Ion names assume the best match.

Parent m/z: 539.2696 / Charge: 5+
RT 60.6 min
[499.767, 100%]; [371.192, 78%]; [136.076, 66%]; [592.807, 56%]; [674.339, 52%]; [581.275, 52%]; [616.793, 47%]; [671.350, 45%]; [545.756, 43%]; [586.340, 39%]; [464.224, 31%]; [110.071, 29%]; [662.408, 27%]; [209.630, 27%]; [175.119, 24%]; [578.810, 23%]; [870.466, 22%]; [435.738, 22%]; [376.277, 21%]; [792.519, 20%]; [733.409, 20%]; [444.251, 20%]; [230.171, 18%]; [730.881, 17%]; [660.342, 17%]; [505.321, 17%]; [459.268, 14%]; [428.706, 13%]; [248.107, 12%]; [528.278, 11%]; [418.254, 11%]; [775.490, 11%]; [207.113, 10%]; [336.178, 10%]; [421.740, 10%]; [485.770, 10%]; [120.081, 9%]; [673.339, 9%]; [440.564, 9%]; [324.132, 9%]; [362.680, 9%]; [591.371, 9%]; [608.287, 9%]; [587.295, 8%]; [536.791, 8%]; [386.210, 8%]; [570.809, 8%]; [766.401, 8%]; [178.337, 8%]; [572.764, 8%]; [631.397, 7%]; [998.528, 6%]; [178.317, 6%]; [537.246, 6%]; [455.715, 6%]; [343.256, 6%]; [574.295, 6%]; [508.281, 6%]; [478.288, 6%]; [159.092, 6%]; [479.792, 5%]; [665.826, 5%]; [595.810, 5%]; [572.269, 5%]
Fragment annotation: 110.071 = Imm-H, 120.081 = Imm-F, 136.076 = Imm-Y, 159.092 = Imm-W, 175.119 = y1, 209.630 = y3++, 230.171 = intact tag, 324.132 = internal ADH, 343.256 = b1, 362.680 = y6-NH3++, 371.192 = y6++, 418.254 = y3, 428.706 = y7++, 435.738 = b5++, 455.715 = y8-NH3++, 464.224 = y8++, 499.767 = b6++, 537.246 = y9-NH3++, 545.756 = y9++, 572.269 = y10-H2O++, 572.764 = y10-NH3++, 581.275 = y10++, 586.340 = b3, 587.295 = y5-NH3, 592.807 = b7++, 616.793 = y11++, 665.826 = b8-NH3++, 673.339 = y12++, 674.339 = b8++, 730.881 = b9++, 733.409 = b4, 766.401 = b10++, 870.466 = b5, 998.528 = b6
Match: (tmt)-LQDFHQWYLAAYADHADSRR
Conf.: very strong
Other contenders: none in contention
Modifications: a TMT 6/10/11-plex tag on the N-terminus | Elemental formula: C119[13C]4H175N34[15N]O34 | Theoretical neutral mass: 2691.3145 Da | Mass error: -1.1 ppm | Intensity explained: 70% | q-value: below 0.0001 | From protein: Condensin-2 complex subunit H2 (NCAPH2, Q6IBW4) | Residues: 359-378 | Taxon: Homo sapiens | Residues the ladder does not order: Q2-D3, H15-D17, S18-R19

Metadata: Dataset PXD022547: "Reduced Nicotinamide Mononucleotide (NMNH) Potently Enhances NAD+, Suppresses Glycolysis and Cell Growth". Species: Homo sapiens. The sample: material: cultured cells. Protein digestion was performed with trypsin. Instrument: Orbitrap Fusion Lumos, HCD.